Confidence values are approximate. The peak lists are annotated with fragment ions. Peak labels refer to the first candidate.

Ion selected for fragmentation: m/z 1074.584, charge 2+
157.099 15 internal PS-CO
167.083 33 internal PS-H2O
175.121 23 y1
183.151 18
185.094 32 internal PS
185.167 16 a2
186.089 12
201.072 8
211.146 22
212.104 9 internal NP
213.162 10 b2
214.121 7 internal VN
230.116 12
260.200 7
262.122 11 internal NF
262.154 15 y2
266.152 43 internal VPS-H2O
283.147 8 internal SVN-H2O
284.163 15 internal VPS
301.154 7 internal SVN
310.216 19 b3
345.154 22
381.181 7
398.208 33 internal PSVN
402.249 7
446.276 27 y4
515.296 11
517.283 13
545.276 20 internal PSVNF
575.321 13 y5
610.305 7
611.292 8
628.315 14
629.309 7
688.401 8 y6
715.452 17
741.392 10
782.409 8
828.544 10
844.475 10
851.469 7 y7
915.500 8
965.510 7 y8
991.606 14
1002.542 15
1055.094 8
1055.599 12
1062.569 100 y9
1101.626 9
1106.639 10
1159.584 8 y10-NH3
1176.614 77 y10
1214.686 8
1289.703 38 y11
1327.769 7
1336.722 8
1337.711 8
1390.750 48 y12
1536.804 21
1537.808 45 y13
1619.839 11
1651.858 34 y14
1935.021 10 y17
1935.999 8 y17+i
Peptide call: LVPSVNFTINPNYIEAISR with an M+1 precursor
Assignment confidence: 85%
PTMs: none
Formula: C98H155N25O29
Theoretical neutral mass: 2146.1423 Da
Share of listed intensity explained: 67%
Bond coverage: 15 of 18
Neutral mass: 2147.153 Da (M+1 peak)

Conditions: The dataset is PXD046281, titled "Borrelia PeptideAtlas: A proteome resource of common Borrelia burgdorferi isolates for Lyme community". The sample under study is from Borreliella burgdorferi. Sample conditions: strain: B31; time: stationary phase; method: Q Exactive.